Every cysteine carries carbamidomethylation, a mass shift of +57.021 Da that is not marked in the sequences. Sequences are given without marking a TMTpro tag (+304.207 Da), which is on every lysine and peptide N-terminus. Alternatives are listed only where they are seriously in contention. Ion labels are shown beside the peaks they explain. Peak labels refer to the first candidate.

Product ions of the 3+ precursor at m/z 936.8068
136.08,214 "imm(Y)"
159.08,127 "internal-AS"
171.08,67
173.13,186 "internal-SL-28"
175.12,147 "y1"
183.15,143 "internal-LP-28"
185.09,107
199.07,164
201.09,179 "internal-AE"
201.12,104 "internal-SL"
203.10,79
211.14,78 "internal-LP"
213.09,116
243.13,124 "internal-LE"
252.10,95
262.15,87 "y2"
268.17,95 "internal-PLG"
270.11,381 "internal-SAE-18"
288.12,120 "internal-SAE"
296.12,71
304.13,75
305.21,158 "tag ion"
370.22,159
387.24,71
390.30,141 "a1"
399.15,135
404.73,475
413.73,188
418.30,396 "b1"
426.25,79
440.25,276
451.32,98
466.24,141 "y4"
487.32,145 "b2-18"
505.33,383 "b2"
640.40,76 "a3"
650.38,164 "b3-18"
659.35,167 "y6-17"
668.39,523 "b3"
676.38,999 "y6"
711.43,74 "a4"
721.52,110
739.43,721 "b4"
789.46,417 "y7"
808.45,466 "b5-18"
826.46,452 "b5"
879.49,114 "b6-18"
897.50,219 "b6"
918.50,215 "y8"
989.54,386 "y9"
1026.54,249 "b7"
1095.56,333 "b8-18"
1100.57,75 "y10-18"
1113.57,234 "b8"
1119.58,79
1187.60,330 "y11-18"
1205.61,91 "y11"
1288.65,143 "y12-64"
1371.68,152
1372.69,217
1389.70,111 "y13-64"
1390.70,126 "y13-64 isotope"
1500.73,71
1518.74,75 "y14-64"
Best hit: LSYASAESLETM[+15.9949]SEAELPLGFSR
Estimated probability: 99%
Molecular formula: C116[13C]7H195N27[15N]2O43S; Mass error: +4.5 ppm; Share of listed intensity explained: 78%; Backbone bonds with an ion: 16 of 22; Residues the ladder does not order: L9-M12, S13-E14, P18-L19, G20-F21

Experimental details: The origin of the sample is Rattus norvegicus. Conditions of this sample: material: whole brain. Cleaved with trypsin. Instrument and fragmentation method: Orbitrap Fusion, HCD.